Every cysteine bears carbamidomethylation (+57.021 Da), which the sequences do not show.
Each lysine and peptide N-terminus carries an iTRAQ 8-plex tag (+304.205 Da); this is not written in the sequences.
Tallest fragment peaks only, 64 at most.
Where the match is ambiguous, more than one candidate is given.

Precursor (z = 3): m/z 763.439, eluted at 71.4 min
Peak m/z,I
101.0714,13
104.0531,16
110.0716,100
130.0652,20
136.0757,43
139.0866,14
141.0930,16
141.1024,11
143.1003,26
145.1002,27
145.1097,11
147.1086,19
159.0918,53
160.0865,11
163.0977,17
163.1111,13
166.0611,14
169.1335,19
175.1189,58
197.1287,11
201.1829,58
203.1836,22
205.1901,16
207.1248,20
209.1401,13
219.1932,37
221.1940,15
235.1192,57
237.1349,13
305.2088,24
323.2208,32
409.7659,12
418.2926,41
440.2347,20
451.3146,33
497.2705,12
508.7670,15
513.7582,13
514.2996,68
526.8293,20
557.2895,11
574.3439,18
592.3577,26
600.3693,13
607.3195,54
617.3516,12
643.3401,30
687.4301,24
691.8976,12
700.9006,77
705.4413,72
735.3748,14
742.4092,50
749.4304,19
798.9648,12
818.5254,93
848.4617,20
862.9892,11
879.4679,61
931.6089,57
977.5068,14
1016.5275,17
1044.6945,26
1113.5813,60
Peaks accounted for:
y1	175.1189
y4	514.2996
y5	643.3401
y6	742.4092
y7	879.4679
y7^2	440.2347
y8	1016.5275
y8^2	508.7670
y9	1113.5813
y9^2	557.2895
b1	418.2926
b3	592.3577
b4	705.4413
b5	818.5254
b6	931.6089
b7	1044.6945
y4-NH3	497.2705
b3-H2O	574.3439
b4-H2O	687.4301
int PH-CO	207.1248
int HV-CO	209.1401
int PH	235.1192
int HV	237.1349
M immonium	104.0531
H immonium	110.0716
Hits: {"LSSLIILMPHHVEPLER": 0.99}
Modifications: only the fixed ones | Formula: C97[13C]7H174N27[15N]O27S | Monoisotopic mass: 2287.3029 Da | Cleavages seen: 13 of 16 | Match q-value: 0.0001 | Precursor neutral mass: 2287.295 Da

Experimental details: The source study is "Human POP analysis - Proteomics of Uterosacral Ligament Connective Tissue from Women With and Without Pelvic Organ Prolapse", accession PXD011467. The analysed material came from Homo sapiens. The sample: material: uterosacral ligament connective tissue. Peptides were generated by digestion with trypsin. The mass spectrometer used for acquisition was Q Exactive.